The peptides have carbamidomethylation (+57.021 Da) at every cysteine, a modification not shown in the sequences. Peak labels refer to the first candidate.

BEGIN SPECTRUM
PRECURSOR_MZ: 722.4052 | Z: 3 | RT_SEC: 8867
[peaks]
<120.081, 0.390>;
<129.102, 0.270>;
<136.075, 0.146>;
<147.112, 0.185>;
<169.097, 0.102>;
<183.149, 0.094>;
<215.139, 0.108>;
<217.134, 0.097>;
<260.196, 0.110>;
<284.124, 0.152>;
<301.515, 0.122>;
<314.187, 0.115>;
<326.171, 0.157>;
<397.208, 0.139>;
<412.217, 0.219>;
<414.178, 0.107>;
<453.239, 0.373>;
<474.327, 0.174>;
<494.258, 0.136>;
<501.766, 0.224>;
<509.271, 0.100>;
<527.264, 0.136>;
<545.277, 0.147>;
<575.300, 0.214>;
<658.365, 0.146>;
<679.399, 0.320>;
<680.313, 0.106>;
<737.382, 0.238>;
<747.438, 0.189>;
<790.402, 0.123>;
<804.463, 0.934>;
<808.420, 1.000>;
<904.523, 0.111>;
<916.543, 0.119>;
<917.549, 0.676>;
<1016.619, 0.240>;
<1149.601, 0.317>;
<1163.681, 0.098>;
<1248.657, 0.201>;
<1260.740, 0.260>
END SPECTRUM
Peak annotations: 147.112 -> y1; 260.196 -> y2; 474.327 -> y4; 747.438 -> y6; 804.463 -> y7; 917.549 -> y8; 1016.619 -> y9; 1163.681 -> y10; 1260.740 -> y11; 679.399 -> y12 2+; 412.217 -> b4; 509.271 -> b5; 737.382 -> b7; 808.420 -> b8; 453.239 -> b9 2+; 501.766 -> b10 2+; 1149.601 -> b11; 575.300 -> b11 2+; 1248.657 -> b12; 129.102 -> y1-H2O; 790.402 -> b8-H2O; 169.097 -> internal-PA; 215.139 -> internal-IT; 284.124 -> internal-PAD; 326.171 -> internal-DPL; 397.208 -> internal-ADPL; 494.258 -> internal-PADPL; 120.081 -> F immonium
Proposed sequence: KPADPLDAPPFVIGCITLLK
ID confidence: almost certain
Modifications: only the fixed ones
Error: -1.3 ppm
Matched intensity: 84%
Neutral mass: 2164.194 Da

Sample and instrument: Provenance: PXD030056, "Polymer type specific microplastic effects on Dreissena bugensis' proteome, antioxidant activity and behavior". Species of origin: Dreissena rostriformis bugensis. Conditions of this sample: material: digestive gland. The protease here was trypsin. MS/MS acquired on Q Exactive HF-X.